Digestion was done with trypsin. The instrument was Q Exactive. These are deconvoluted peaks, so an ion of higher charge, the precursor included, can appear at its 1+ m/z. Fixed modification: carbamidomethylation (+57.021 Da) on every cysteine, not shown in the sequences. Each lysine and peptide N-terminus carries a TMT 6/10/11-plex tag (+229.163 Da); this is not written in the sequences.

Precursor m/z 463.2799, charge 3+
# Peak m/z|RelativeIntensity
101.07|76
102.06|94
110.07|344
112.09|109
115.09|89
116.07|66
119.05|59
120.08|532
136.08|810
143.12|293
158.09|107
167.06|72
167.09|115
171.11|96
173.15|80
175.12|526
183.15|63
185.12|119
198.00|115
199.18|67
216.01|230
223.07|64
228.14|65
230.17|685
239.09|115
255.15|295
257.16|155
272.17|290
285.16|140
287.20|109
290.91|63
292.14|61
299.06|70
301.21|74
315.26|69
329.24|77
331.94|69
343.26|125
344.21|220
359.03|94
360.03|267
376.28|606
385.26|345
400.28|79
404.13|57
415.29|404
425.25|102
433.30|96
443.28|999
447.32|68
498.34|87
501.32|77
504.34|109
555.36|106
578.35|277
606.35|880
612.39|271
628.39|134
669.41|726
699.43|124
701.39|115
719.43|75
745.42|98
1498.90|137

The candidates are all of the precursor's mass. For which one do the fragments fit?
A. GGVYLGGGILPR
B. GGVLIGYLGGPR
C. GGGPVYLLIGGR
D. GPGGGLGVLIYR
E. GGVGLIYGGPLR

A = GGVYLGGGILPR. Matches (b and y ions) = 12 for A, 5 for B, 3 for C, 2 for D and 5 for E.

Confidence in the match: very strong, 99%
Peak annotations: 175.12 -> y_1; 272.17 -> y_2; 385.26 -> y_3; 498.34 -> y_4; 555.36 -> y_5; 612.39 -> y_6; 669.41 -> y_7; 287.20 -> b_1; 344.21 -> b_2; 443.28 -> b_3; 606.35 -> b_4; 719.43 -> b_5; 158.09 -> y_1-NH3; 255.15 -> y_2-NH3; 415.29 -> a_3; 578.35 -> a_4; 143.12 -> LG-CO internal; 171.11 -> LG internal; 228.14 -> LGG internal; 285.16 -> LGGG internal; 112.09 -> R-NH3 immonium; 136.08 -> Y immonium; 230.17 -> whole tag